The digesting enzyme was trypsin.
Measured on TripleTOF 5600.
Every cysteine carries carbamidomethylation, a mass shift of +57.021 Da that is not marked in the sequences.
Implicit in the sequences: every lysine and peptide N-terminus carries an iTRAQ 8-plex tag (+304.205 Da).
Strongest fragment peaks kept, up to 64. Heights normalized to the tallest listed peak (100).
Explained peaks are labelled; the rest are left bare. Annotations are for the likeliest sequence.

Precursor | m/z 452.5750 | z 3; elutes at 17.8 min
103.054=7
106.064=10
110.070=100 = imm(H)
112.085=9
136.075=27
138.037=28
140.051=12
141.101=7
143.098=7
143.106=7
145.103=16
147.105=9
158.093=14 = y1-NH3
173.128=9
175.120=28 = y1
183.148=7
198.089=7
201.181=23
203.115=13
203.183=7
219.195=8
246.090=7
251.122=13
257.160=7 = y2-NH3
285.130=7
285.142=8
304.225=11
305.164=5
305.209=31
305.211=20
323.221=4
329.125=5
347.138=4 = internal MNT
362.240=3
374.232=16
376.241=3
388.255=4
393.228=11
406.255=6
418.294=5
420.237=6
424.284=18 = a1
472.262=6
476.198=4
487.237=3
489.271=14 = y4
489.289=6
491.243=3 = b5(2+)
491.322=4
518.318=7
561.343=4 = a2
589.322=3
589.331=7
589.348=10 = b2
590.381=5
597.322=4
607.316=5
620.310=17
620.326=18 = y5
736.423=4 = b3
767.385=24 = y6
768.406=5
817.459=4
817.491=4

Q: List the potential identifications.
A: {"FHFMNTVR": 0.98}

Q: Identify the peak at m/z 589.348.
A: m/z 589.348 is assigned as b2, that is, the first 2 residues (FH), charge 1+.